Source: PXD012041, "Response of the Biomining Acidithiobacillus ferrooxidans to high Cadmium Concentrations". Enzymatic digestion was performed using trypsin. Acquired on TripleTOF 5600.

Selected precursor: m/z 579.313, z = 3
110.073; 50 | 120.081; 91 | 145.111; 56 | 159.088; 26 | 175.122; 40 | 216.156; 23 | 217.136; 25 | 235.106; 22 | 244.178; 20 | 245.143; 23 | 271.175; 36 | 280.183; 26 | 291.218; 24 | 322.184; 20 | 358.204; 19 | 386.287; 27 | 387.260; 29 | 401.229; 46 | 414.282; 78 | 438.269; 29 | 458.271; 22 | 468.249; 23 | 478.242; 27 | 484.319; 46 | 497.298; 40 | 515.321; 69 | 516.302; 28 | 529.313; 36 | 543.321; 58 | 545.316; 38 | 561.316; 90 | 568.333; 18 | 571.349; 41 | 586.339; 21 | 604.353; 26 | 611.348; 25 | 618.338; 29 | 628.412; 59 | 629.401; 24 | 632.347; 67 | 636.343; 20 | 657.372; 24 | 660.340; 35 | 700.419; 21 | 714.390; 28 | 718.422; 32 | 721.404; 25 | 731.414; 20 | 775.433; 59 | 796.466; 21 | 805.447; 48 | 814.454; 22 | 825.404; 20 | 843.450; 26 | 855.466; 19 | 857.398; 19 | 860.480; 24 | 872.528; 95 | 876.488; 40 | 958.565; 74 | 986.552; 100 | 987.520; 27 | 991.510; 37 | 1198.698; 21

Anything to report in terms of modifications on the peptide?
Yes. Reportable: an iTRAQ 4-plex tag on the N-terminus and oxidation on M4.

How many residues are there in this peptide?
15 residues long.

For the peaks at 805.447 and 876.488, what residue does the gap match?
Observed 71.041, residue mass 71.037, matched to alanine (A).

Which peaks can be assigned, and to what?
y1 (175.122), y4 (484.319), y5 (571.349), y6 (718.422), y7 (805.447), y8 (876.488), y9 (991.510), b3 (414.282), b4 (561.316), b5 (632.347), b7 (860.480), y2-17 (271.175), y6-18 (700.419), b7-64 (796.466), a3 (386.287), a5 (604.353), imm. F (120.081)

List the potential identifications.
(+144.10)-IGVM(+15.99)ALDASFSPVLR 99%

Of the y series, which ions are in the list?
y1, y4, y5, y6, y7, y8 and y9.

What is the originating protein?
DNA-directed RNA polymerase subunit alpha (rpoA, A0A2W1K6M9), residues 164 to 178 (shared; other genes: 1).